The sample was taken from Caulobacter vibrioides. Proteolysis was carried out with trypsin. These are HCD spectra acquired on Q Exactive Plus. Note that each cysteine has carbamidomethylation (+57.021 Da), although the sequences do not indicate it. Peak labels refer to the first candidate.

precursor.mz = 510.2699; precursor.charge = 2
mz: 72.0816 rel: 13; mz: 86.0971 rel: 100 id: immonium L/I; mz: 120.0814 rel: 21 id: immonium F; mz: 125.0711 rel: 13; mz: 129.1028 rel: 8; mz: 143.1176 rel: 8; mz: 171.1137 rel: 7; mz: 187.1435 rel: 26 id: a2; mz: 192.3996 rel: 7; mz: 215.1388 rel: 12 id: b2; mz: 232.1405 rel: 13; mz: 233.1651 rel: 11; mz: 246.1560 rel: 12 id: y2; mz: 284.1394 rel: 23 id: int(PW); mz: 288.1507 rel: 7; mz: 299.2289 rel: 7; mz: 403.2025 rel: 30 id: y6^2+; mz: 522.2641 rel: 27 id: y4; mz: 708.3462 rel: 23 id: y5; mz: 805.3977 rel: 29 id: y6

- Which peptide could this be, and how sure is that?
  1) ITPWFEAR, confident